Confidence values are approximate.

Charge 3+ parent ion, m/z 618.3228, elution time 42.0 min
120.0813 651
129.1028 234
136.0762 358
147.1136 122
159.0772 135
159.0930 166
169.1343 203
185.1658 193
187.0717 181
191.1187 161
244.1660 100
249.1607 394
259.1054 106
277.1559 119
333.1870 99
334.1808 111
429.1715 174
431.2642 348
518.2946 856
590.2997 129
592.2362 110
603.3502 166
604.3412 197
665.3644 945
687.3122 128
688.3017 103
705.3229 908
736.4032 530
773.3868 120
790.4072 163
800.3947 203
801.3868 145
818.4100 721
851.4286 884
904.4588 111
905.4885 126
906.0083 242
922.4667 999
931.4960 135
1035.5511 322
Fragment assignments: {"120.0813": "imm. F", "129.1028": "y1-H2O", "136.0762": "imm. Y", "147.1136": "y1", "159.0772": "internal-AD-CO", "187.0717": "internal-AD", "249.1607": "a2", "259.1054": "internal-SGN", "277.1559": "b2", "333.1870": "y6²⁺", "334.1808": "b3", "431.2642": "y4", "518.2946": "y5", "590.2997": "b6", "665.3644": "y6", "687.3122": "b7-H2O", "688.3017": "b7-NH3", "705.3229": "b7", "736.4032": "y7", "800.3947": "b8-H2O", "801.3868": "b8-NH3", "818.4100": "b8", "851.4286": "y8", "904.4588": "y9-H2O", "922.4667": "y9", "931.4960": "b9", "1035.5511": "y10"}
Candidates:
1. LYGAGQDLLADAFSGNIK (0.99)
Formula: C83H129N21O27
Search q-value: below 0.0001
Observed mass: 1851.947 Da
Residues whose order the peaks leave open: L1-Y2, A4-Q6, G15-I17

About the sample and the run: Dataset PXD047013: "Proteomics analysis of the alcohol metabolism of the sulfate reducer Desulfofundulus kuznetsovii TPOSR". The sample comes from Desulfofundulus sp. TPOSR. Conditions of this sample: strain: TPOSR (DSM 110707); genome: GCF_011393055.1; material: cells; treatment: lactate (20 mM) as electron donor; time: mid-exponential phase. Cleaved with trypsin. Acquisition details: instrument Orbitrap Exploris 480, fragmentation HCD.